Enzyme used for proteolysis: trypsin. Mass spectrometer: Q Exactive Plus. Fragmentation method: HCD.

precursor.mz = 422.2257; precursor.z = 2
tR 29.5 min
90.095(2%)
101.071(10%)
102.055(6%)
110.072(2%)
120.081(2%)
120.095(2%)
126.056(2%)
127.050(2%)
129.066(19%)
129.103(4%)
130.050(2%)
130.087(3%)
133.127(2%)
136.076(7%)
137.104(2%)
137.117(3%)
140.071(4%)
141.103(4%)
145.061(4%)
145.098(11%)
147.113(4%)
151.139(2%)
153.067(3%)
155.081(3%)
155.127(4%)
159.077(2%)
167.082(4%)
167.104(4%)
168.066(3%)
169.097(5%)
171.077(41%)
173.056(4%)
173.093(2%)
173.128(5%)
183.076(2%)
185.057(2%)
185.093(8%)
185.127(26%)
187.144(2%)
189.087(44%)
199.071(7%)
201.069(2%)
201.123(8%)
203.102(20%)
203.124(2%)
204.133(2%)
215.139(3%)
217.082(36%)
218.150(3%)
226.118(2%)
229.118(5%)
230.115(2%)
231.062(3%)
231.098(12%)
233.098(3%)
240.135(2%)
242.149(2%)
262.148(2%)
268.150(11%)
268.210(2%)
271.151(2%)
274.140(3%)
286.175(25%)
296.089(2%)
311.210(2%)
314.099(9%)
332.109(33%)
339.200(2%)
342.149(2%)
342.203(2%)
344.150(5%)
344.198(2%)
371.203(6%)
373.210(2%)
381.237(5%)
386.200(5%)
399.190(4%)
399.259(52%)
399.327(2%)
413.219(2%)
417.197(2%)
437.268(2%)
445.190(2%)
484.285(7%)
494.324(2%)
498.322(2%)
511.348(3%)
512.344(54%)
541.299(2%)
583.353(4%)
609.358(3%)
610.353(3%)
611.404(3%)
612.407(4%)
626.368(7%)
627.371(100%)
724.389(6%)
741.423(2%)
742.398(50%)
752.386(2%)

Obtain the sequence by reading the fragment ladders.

The precursor appears at m/z 422.2257 with charge 2+; its neutral mass is 842.437 Da.

y ladder from the C-terminus, baseline water + proton = 19.018:
y1 185.127: +166.109 = R(+10.01)
y2 286.175: +101.048 = T
y3 399.259: +113.084 = L/I
y4 512.344: +113.085 = L/I
y5 627.371: +115.027 = D
y6 742.398: +115.027 = D
From: last y ion; to: whole peptide (MH+); difference: 101.05 = T

b ions read from the N-terminal end; the starting point is a proton (1.007):
b2 217.082: +216.075 = a gap (could be C + L/I, or D + T, or E + S, in either order)
b3 332.109: +115.027 = D
b4 445.190: +113.081 = L/I
MH+ - H2O - last b ion: 380.24 = residues left unassigned

The matched peptide reads TDDLITR(+10) and has a calculated mass of 842.437 Da. Telling L from I takes more than these masses.

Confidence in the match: secure, 99%
Marked peaks: 627.37 -> y5, 512.34 -> y4, 399.26 -> y3, 742.40 -> y6, 189.09 -> a2, 217.08 -> b2, 332.11 -> b3, 185.13 -> y1, 286.18 -> y2, 314.10 -> b3-H2O, 201.12 -> int DL-CO, 199.07 -> b2-H2O, 724.39 -> y6-H2O, 229.12 -> int DL, 609.36 -> y5-H2O, 231.06 -> int DD, 215.14 -> int IT, 187.14 -> int IT-CO, 413.22 -> prec-H2O^2+, 417.20 -> a4, 342.20 -> int DLI, 445.19 -> b4